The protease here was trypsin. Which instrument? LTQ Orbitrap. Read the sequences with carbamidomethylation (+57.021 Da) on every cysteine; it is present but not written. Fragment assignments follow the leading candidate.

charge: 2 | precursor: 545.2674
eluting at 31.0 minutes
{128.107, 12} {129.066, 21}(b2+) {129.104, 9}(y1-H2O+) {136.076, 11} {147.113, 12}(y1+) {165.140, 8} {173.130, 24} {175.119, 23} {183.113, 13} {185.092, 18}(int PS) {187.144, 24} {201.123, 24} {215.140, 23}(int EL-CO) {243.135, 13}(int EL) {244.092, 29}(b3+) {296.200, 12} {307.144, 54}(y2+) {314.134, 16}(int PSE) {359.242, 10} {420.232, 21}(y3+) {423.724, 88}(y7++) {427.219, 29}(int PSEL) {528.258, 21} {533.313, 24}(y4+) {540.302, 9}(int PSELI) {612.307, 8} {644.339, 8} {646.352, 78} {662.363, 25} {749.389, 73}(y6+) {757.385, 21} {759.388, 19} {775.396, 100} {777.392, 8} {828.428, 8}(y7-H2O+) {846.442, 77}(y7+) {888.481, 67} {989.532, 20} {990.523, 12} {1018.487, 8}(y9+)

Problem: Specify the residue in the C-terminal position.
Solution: Lysine, written K.

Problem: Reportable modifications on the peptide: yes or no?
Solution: No, none to report.

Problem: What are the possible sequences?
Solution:
#1 AGDPSELICK (prob. 99%)
Probable co-eluting peptide: VTIETGEIAR (2+, m/z 544.80): y1+ 175.12, b2+ 201.12, y3+ 359.24, y6+ 646.35, y7+ 775.40, y8+ 888.48, y9+ 989.53